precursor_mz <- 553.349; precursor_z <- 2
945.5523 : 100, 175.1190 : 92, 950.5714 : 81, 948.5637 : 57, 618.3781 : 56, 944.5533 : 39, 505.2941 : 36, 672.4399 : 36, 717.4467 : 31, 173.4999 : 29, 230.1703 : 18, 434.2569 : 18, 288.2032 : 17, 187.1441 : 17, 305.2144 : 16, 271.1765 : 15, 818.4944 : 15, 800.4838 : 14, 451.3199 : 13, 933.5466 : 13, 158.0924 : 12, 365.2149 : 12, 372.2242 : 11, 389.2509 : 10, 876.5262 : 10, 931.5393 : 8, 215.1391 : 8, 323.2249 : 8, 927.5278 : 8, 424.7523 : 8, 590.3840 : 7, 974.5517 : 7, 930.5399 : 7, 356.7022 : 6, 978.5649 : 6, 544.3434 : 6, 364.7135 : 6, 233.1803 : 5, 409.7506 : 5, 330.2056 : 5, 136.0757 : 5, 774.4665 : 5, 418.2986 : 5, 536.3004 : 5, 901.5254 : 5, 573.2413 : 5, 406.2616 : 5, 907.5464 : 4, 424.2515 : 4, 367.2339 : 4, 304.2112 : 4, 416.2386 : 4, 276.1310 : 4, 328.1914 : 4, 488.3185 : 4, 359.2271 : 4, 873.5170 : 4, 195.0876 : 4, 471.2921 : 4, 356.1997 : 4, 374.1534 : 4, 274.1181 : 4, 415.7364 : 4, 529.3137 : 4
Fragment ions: 175.1190 [y(1)], 288.2032 [y(2)], 389.2509 [y(3)], 488.3185 [y(4)], 672.4399 [y(6)], 434.2569 [b(1)], 505.2941 [b(2)], 618.3781 [b(3)], 717.4467 [b(4)], 818.4944 [b(5)], 158.0924 [y(1)-17], 271.1765 [y(2)-17], 372.2242 [y(3)-17], 471.2921 [y(4)-17], 800.4838 [b(5)-18], 406.2616 [a(1)], 590.3840 [a(3)], 544.3434 [parent-18^2+], 305.2144 [cleaved tag]
Sequences that fit:
- (+304.21)-EALVTIR [almost certain, 99%]
Monoisotopic mass: 1104.6827 Da
Bonds covered: 6 of 6
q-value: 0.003
Protein: Ataxin-10 (Atxn10, Q9ER24)
Taxon: Rattus norvegicus
Neutral mass: 1104.683 Da
Stretches of unproven order: none

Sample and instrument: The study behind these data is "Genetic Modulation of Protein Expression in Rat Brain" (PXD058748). The sample analysed here came from Rattus norvegicus. Sample details: material: whole brain. The peptides result from digestion with trypsin. Fragmentation: HCD; instrument: Orbitrap Fusion.